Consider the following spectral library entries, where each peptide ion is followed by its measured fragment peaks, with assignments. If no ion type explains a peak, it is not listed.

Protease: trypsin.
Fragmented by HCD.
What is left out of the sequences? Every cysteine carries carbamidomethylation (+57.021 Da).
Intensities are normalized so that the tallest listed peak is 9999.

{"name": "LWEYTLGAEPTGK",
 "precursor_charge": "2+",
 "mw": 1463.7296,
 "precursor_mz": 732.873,
 "ms2": {"136.075": [846, "immonium Y"], "159.091": [1337, "immonium W"], "204.134": [916, "y2"], "272.175": [5561, "a2"], "300.170": [7734, "b2"], "384.224": [1271, "y4-H2O"], "402.234": [9867, "y4"], "429.213": [3061, "b3"], "513.266": [1072, "y5-H2O"], "531.277": [1446, "y5"], "602.313": [1618, "y6"], "659.335": [8324, "y7"], "772.418": [4433, "y8"], "873.466": [5571, "y9"], "1036.529": [7143, "y10"], "1147.562": [1825, "y11-H2O"], "1165.571": [9999, "y11"]}}
How sure: near certain

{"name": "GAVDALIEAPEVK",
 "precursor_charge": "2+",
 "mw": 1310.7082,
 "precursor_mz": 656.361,
 "ms2": {"129.102": [4053, "y1-H2O"], "147.113": [1571, "y1"], "228.134": [2560, "b3"], "246.181": [2344, "y2"], "286.139": [1481, "internal-AVD"], "343.161": [3296, "b4"], "414.198": [1985, "b5"], "472.276": [7409, "y4"], "527.282": [1471, "b6"], "543.313": [5807, "y5"], "647.841": [935, "precursor-NH3++"], "654.346": [1122, "y6-H2O"], "672.355": [6646, "y6"], "785.440": [9999, "y7"], "898.524": [4716, "y8"], "969.561": [2755, "y9"], "1084.587": [5787, "y10"]}}
How sure: near certain

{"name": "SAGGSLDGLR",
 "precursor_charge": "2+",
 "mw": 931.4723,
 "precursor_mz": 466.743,
 "ms2": {"131.081": [6374, "a2"], "159.076": [3226, "b2"], "175.119": [1406, "y1"], "216.098": [532, "b3"], "345.224": [2805, "y3"], "460.251": [1878, "y4"], "573.335": [1306, "y5"], "660.367": [1060, "y6"], "717.388": [1684, "y7"], "756.398": [619, "y8-H2O"], "774.409": [9999, "y8"]}}
How sure: near certain

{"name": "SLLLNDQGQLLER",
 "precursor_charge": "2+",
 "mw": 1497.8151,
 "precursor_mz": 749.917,
 "ms2": {"173.128": [2727, "a2"], "175.119": [1638, "y1"], "199.180": [1282, "internal-LL-CO"], "201.123": [5073, "b2"], "227.175": [1027, "internal-LL"], "304.161": [1102, "y2"], "314.207": [4875, "b3"], "417.245": [1244, "y3"], "427.292": [524, "b4"], "530.329": [1156, "y4"], "658.388": [587, "y5"], "715.409": [3454, "y6"], "826.441": [665, "y7-NH3"], "843.467": [3325, "y7"], "958.493": [3864, "y8"], "1055.511": [1177, "y9-NH3"], "1072.536": [9999, "y9"], "1168.594": [674, "y10-NH3"], "1185.620": [5737, "y10"], "1298.703": [1462, "y11"]}}
How sure: near certain